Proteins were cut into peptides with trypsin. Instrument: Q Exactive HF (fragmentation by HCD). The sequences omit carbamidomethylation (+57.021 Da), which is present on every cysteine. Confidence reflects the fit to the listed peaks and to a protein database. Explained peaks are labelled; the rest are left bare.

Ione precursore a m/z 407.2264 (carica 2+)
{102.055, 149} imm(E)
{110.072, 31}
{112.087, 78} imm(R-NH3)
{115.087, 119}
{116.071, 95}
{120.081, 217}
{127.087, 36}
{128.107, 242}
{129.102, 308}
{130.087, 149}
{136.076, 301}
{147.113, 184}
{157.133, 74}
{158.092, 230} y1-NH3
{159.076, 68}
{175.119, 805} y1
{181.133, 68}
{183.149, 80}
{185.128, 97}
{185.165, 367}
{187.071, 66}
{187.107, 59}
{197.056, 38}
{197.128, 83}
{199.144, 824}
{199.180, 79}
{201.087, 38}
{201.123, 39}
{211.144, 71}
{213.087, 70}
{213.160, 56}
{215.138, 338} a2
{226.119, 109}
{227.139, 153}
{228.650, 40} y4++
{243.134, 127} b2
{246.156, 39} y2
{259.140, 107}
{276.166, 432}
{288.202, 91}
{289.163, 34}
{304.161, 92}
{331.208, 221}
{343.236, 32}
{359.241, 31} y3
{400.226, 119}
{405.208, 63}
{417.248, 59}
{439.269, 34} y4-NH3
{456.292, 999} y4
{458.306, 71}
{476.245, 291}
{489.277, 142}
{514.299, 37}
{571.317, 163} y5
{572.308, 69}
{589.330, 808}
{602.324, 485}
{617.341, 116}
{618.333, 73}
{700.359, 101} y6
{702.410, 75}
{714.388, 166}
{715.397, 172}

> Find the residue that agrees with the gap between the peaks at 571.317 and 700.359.
A residue mass of 129.043, that of glutamate (E), matches the observed gap of 129.042.

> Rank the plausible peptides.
{"LEDPIAR": "near certain"}

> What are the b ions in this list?
b2.

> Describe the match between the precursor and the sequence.
The theoretical value, m/z 407.2269, yields a relative error of -1.2 ppm.

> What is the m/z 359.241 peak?
m/z 359.241: y3, the last 3 residues (IAR), charge 1+.

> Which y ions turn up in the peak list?
y1, y2, y3, y4, y5 and y6.